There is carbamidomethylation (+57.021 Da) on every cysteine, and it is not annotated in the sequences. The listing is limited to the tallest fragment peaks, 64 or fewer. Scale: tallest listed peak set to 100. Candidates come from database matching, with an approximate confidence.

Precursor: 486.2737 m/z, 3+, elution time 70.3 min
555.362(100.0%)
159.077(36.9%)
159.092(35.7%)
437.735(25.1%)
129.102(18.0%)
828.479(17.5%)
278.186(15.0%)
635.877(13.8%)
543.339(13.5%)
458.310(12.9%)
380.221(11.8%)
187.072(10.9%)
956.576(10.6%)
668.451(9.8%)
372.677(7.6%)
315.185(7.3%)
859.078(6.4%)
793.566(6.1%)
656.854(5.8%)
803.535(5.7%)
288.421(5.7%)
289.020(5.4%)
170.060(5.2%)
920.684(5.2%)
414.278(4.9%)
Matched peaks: y5 555.362, a2 159.077, imm(W) 159.092, y7 828.479, y5^2+ 278.186, y10^2+ 635.877, y4 458.310, b2 187.072, y8 956.576, y6 668.451, int WK 315.185
Peptide: DAWKKCLPIRGI
Confidence: 99%
PTMs: only the fixed ones
Precursor mass error: -1.9 ppm
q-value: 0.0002

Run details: The protease used was Asp-N. The instrument was Orbitrap Exploris 480, and the fragmentation method was HCD.